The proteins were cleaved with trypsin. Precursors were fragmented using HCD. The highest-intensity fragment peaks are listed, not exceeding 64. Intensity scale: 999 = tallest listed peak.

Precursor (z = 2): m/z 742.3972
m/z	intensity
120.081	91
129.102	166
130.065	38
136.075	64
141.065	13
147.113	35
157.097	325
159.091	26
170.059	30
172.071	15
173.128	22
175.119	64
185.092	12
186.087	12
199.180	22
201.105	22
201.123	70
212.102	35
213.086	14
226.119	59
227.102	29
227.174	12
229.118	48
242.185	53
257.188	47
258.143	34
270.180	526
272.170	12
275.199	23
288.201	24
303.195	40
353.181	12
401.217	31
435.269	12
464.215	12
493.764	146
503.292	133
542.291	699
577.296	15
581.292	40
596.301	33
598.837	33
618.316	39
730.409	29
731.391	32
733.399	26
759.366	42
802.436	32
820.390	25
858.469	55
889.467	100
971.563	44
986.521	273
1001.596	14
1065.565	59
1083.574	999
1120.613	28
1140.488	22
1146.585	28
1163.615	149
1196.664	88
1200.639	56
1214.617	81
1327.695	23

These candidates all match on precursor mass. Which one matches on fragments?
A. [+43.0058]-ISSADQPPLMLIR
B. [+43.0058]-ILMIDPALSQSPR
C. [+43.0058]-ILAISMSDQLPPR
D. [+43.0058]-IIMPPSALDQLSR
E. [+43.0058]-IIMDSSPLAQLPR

It's D: [+43.0058]-IIMPPSALDQLSR. Ion types: b and y; matched: 4 for A, 9 for B, 6 for C, 14 for D and 9 for E.

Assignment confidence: 0.98
Marked peaks:
129.102 → a1
157.097 → b1
173.128 → LS-CO internal
175.119 → y1
185.092 → PS internal
201.123 → LS internal
229.118 → LD internal
242.185 → a2
270.180 → b2
353.181 → PPSA internal
401.217 → b3
493.764 → y9++
503.292 → y4
542.291 → y10++
581.292 → PPSALD internal
618.316 → y5
733.399 → p-H2O++
802.436 → y7
889.467 → y8
986.521 → y9
1065.565 → y10-H2O
1083.574 → y10
1214.617 → y11
1327.695 → y12